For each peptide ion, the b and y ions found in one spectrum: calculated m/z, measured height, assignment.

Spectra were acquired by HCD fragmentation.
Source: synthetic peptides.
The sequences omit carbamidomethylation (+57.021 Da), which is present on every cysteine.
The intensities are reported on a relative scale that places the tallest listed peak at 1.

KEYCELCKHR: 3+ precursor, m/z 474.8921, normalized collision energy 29
[156.593,0.09](y2²⁺) [175.119,0.45](y1) [258.145,0.08](b2) [300.655,0.17](y4²⁺) [312.178,0.51](y2) [357.197,0.17](y5²⁺)
[421.208,0.03](b3) [421.719,0.03](y6²⁺) [440.273,0.31](y3) [501.734,0.39](y7²⁺) [581.239,0.03](b4) [583.266,0.91](y8²⁺)
[600.303,0.64](y4) [647.787,1.00](y9²⁺) [710.281,0.20](b5) [713.388,0.22](y5) [823.365,0.08](b6) [842.430,0.21](y6)
[1002.461,0.14](y7)

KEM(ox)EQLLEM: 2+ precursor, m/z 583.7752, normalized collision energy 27
[150.058,0.61](y1) [279.101,0.26](y2) [331.644,0.13](b5²⁺) [388.186,0.14](b6²⁺) [392.185,0.06](y3) [444.728,0.07](b7²⁺)
[505.269,0.01](y4) [509.250,0.04](b8²⁺) [534.223,0.04](b4) [662.281,0.33](b5) [775.365,1.00](b6) [888.450,0.92](b7)
[1017.492,0.48](b8)

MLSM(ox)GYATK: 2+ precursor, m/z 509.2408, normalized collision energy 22
[147.113,0.03](y1) [245.132,0.39](b2) [248.160,0.03](y2) [319.198,0.03](y3) [332.164,0.03](b3) [387.179,0.11](y7²⁺)
[443.721,0.11](y8²⁺) [479.199,0.01](b4) [482.261,0.01](y4) [539.282,0.07](y5) [686.318,0.06](y6) [773.350,1.00](y7)
[886.434,0.19](y8)

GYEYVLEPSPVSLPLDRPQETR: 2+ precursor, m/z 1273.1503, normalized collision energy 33
[175.119,0.28](y1) [221.092,0.37](b2) [276.167,0.39](y2) [350.135,0.45](b3) [405.209,0.12](y3) [513.198,0.27](b4)
[612.266,0.14](b5) [630.321,0.49](y5) [725.350,0.09](b6) [754.415,0.08](y13²⁺) [786.422,0.68](y6) [846.457,1.00](y15²⁺)
[967.521,0.07](y17²⁺) [1098.587,0.15](y19²⁺) [1691.907,0.14](y15)

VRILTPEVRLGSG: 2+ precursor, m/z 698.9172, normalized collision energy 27
[163.071,0.05](y2) [220.093,0.03](y3) [256.177,0.24](b2) [333.177,0.03](y4) [369.261,0.05](b3) [482.345,0.05](b4)
[489.278,0.05](y5) [532.832,0.24](b9²⁺) [583.393,0.17](b5) [588.346,1.00](y6) [649.383,0.04](y12²⁺) [661.401,0.09](b12²⁺)
[809.488,0.78](b7) [814.442,0.36](y8) [908.556,0.05](b8) [915.489,0.15](y9) [1028.573,0.14](y10) [1141.658,0.32](y11)

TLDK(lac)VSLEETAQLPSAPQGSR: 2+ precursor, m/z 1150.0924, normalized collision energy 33
[175.119,0.19](y1) [215.139,0.08](b2) [262.151,0.03](y2) [319.172,0.04](y3) [330.166,0.06](b3) [530.282,0.15](b4)
[544.284,0.42](y5) [615.321,0.08](y6) [629.350,0.08](b5) [702.353,0.03](y7) [799.406,1.00](y8) [799.420,1.00](b14²⁺)
[829.467,0.03](b7) [912.490,0.26](y9) [1040.548,0.15](y10) [1111.585,0.19](y11) [1212.633,0.14](y12) [1341.676,0.16](y13)
[1470.718,0.20](y14) [1583.802,0.05](y15) [1670.834,0.31](y16) [1769.903,0.06](y17)

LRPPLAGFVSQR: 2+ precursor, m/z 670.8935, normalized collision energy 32
[175.119,0.18](y1) [270.192,0.43](b2) [303.178,0.03](y2) [390.210,0.03](y3) [487.775,0.04](y9²⁺) [536.301,0.48](y10²⁺)
[577.382,0.03](b5) [614.352,0.03](y11²⁺) [648.419,0.03](b6) [693.368,0.02](y6) [705.441,0.03](b7) [764.405,0.04](y7)
[852.509,0.08](b8) [951.577,0.08](b9) [974.542,0.05](y9) [1071.595,1.00](y10) [1166.668,0.07](b11)

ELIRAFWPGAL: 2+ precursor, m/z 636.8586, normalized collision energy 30
[132.102,0.09](y1) [203.139,0.13](y2) [243.134,0.03](b2) [260.160,0.04](y3) [357.213,0.79](y4) [458.756,0.04](b7²⁺)
[459.253,0.02](y8²⁺) [507.282,0.05](b8²⁺) [512.319,0.04](b4) [535.793,0.05](b9²⁺) [543.293,0.07](y5) [571.311,0.03](b10²⁺)
[583.356,0.02](b5) [730.425,0.23](b6) [916.504,1.00](b7) [917.499,0.42](y8) [1030.583,0.03](y9) [1070.578,0.20](b9)
[1141.615,0.09](b10)

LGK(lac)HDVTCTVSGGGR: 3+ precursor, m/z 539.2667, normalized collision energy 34
[171.113,0.04](b2) [175.119,0.22](y1) [217.111,0.02](y5²⁺) [266.646,0.01](y6²⁺) [289.162,0.05](y3) [312.161,0.09](b5²⁺)
[346.183,0.22](y4) [371.229,0.02](b3) [412.219,0.06](b7²⁺) [433.215,1.00](y5) [508.288,0.04](b4) [532.284,0.31](y6)
[623.315,0.09](b5) [633.331,0.17](y7) [722.383,0.13](b6) [823.431,0.11](b7)

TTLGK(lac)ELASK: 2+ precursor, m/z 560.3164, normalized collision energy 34
[147.113,0.20](y1) [203.103,0.28](b2) [234.145,0.15](y2) [305.182,0.16](y3) [373.208,0.08](b4) [374.216,0.03](y6²⁺)
[408.229,0.03](b7²⁺) [418.266,0.16](y4) [459.269,0.10](y8²⁺) [547.309,0.14](y5) [747.425,0.10](y6) [804.446,1.00](y7)
[815.451,0.06](b7) [917.530,0.53](y8) [1018.578,0.03](y9)